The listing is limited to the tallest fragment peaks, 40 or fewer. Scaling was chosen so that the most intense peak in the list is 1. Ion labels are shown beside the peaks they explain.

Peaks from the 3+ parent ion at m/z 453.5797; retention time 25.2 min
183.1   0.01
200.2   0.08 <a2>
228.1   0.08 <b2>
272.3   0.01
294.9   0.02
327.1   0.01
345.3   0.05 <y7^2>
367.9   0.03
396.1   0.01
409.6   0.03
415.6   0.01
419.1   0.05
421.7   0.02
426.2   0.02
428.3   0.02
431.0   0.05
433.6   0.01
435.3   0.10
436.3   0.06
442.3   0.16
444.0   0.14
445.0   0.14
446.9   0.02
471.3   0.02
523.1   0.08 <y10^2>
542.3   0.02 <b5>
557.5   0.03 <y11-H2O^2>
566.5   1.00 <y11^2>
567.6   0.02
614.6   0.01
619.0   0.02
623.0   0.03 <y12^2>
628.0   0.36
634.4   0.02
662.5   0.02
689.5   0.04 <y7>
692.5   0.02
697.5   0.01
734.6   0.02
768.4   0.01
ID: NLSNLKPAEGSTK [90%]
Modified residues: none | Elemental formula: C57H99N17O21 | Precursor error: -2.1 ppm | Explained intensity: 49% | Cleavages seen: 5 of 12 | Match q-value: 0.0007 | Observed mass: 1357.717 Da

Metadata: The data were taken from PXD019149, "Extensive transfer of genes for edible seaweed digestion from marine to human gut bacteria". Species of origin: Bacteroides thetaiotaomicron. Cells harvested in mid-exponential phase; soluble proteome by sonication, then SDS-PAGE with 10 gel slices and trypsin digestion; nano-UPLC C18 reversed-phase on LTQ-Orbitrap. Digested with trypsin. The spectra come from LTQ Orbitrap Classic, and fragmentation was by CID. Fragment m/z values are accurate only to about 0.5.